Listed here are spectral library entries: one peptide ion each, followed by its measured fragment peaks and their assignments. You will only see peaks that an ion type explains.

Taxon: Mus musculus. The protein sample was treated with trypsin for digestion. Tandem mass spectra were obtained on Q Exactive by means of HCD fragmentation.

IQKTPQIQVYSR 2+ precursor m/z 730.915
```
[136.076 0.10] <Y immonium>
[225.123 0.06] <b2-NH3>
[242.150 0.45] <b2>
[370.245 0.11] <b3>
[425.213 0.04] <y3>
[471.295 0.24] <b4>
[495.775 0.05] <y8^2>
[601.338 0.04] <y10-H2O^2>
[610.342 0.23] <y10^2>
[652.340 0.11] <y5>
[665.861 0.06] <y11-NH3^2>
[722.407 0.06] <parent-NH3^2>
[765.428 0.05] <y6>
[990.537 1.00] <y8>
[1091.583 0.35] <y9>
[1219.680 0.23] <y10>
```
Confidence: 99%

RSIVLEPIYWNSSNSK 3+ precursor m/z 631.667
```
[102.055 0.43] <E immonium>
[129.102 0.63] <y1-H2O>
[130.086 0.17] <y1-NH3>
[136.076 0.74] <Y immonium>
[147.113 0.30] <y1>
[159.092 0.17] <W immonium>
[435.216 0.10] <y4>
[456.290 0.13] <b4>
[522.251 0.17] <y5>
[569.373 0.13] <b5>
[636.295 0.16] <y6>
[698.418 1.00] <b6>
[822.369 0.17] <y7>
[985.432 0.29] <y8>
[986.436 0.31] <y8 isotope>
```
Confidence: 99%

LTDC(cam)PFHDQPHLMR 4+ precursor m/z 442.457
```
[110.072 0.96] <H immonium>
[120.081 0.43] <F immonium>
[133.043 1.00] <C(cam) immonium>
[175.119 0.28] <y1>
[187.144 0.56] <a2>
[189.088 0.22] <int TD-CO>
[217.082 0.49] <int TD>
[253.093 0.27] <int HD>
[306.159 0.18] <y2>
[327.180 0.16] <y5^2>
[419.246 0.20] <y3>
[426.543 0.56] <y10^3>
[479.889 0.20] <y11^3>
[517.255 1.00] <y8^2>
[590.784 0.15] <y9^2>
[639.315 0.80] <y10^2>
[653.351 0.58] <y5>
[776.828 0.14] <y12^2>
[896.435 0.23] <y7>
[1033.489 0.17] <y8>
```
Confidence: 99%